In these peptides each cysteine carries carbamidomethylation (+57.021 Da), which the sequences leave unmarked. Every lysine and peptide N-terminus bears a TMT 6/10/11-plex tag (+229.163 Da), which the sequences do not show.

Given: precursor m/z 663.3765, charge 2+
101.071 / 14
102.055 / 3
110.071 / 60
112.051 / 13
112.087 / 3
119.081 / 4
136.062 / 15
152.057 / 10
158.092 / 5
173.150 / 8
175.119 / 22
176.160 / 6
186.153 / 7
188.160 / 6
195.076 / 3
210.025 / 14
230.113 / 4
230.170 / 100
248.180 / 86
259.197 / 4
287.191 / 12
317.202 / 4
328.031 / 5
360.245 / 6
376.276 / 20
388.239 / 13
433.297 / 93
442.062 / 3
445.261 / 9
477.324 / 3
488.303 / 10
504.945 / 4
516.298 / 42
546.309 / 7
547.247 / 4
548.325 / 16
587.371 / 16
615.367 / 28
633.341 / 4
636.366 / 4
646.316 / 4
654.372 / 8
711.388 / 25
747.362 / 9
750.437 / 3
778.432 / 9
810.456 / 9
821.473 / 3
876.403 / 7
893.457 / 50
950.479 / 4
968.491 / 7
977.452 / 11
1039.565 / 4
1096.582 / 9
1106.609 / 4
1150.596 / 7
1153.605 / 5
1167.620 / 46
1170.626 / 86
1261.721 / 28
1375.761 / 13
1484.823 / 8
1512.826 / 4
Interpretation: GTQVYDGK - high
Intensity explained: 46% | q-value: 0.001 | Taxon: Homo sapiens | Precursor neutral mass: 1324.738 Da | Residues whose order the peaks leave open: none
Matched peaks: 101.071 = imm(Q); 230.170 = intact tag; 259.197 = a1; 287.191 = b1; 360.245 = a2; 376.276 = y1; 388.239 = b2; 433.297 = y2; 488.303 = a3; 516.298 = b3; 548.325 = y3; 587.371 = a4; 615.367 = b4; 654.372 = prec-H2O(2+); 711.388 = y4; 750.437 = a5; 778.432 = b5; 810.456 = y5; 893.457 = b6; 950.479 = b7; 1039.565 = y7

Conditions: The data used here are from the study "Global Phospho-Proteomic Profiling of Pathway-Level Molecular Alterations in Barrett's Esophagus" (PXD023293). Sample source (organism): Homo sapiens. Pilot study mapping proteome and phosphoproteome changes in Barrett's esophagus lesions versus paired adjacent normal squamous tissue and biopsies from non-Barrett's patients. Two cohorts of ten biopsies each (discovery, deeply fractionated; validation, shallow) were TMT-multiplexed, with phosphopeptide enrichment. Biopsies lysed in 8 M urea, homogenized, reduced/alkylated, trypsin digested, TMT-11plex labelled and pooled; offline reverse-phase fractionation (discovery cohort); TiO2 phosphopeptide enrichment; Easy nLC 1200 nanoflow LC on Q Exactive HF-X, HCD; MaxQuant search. Sample conditions: material: esophageal biopsy; multiplexed: Barrett's esophagus, paired adjacent normal and non-Barrett's control biopsies. Enzymatic digestion was performed using trypsin. Tandem mass spectra were obtained on Q Exactive HF-X. The software merged each recognised isotope cluster into one peak at charge 1.